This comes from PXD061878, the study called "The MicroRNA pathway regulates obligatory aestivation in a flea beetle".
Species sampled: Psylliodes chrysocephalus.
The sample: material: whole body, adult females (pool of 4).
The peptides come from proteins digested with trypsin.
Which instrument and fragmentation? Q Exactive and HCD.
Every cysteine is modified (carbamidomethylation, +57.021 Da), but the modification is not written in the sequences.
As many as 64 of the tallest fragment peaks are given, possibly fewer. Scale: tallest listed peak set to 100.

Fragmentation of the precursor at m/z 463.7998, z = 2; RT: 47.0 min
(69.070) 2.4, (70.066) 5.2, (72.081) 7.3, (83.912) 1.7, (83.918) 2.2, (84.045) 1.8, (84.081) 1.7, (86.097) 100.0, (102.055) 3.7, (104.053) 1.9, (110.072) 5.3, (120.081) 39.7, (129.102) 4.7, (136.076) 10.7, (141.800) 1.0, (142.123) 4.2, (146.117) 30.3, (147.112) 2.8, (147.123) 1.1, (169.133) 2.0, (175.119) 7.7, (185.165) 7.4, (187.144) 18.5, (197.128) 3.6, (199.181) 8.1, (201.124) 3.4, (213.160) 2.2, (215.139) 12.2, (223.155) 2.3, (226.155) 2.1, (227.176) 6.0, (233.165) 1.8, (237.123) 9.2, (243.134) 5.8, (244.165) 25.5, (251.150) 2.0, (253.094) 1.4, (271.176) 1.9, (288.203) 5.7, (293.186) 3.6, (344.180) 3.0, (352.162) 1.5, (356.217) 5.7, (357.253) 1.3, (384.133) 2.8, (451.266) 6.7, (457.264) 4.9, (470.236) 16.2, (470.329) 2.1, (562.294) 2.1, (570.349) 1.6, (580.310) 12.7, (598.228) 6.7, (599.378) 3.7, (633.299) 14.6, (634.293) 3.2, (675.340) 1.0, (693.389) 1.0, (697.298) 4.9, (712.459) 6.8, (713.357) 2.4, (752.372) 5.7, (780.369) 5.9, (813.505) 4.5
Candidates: {"ITLEIIPK": "95%"}
Mods: none | Calculated mass: 925.5848 Da | Backbone bonds with an ion: 7 of 7 | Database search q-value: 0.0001
Ion assignments: 70.066 [imm. P], 84.045 [imm. E-H2O], 84.081 [imm. K-NH3], 86.097 [imm. L/I], 102.055 [imm. E], 129.102 [y1-H2O], 147.112 [y1], 187.144 [a2], 197.128 [b2-H2O], 199.181 [int II-CO], 215.139 [b2], 226.155 [y2-H2O], 227.176 [int II], 243.134 [int LE], 244.165 [y2], 344.180 [int TLE], 356.217 [int LEI], 357.253 [y3], 457.264 [b4], 470.329 [y4], 570.349 [b5], 599.378 [y5], 712.459 [y6], 813.505 [y7]
Another precursor seems to contribute: MDHVDVIEYLR, charge 3, m/z 463.90; its peaks: 175.119 [y1], 288.203 [y2], 384.133 [b3], 451.266 [y3], 580.310 [y4], 598.228 [b5], 693.389 [y5], 697.298 [b6]